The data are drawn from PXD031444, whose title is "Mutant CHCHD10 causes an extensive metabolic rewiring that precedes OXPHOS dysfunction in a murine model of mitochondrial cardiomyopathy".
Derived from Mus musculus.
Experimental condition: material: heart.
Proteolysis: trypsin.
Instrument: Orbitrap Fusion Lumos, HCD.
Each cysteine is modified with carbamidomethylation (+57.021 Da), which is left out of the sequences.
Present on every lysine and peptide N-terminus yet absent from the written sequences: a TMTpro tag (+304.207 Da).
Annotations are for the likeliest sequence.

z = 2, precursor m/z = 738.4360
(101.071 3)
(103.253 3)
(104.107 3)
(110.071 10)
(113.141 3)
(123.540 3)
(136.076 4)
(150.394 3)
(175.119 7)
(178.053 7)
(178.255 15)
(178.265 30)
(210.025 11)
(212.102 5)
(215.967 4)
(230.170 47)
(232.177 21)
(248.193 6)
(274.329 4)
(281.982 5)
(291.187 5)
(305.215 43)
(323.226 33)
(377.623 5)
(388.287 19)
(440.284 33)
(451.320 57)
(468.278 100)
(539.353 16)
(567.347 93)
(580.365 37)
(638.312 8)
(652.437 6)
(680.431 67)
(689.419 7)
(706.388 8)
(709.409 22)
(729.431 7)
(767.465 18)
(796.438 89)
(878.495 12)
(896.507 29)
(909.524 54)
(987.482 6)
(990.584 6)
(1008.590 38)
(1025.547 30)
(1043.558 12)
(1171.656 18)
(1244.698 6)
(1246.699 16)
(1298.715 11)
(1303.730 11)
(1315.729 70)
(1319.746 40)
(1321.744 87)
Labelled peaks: y1 451.320 | y2 580.365 | y3 709.409 | y4 796.438 | y5 909.524 | y6 1008.590 | b1 468.278 | b2 567.347 | b3 680.431 | b4 767.465 | b5 896.507 | b6 1025.547 | y6-H2O 990.584 | b5-H2O 878.495 | a1 440.284 | a2 539.353 | a3 652.437 | prec-H2O++ 729.431 | imm(Y) 136.076 | cleaved tag 305.215
Call: YVISEEK
ID confidence: 0.99
Error: +3.1 ppm
Explained intensity: 58%
Observed mass: 1474.857 Da
Residues whose order the peaks leave open: none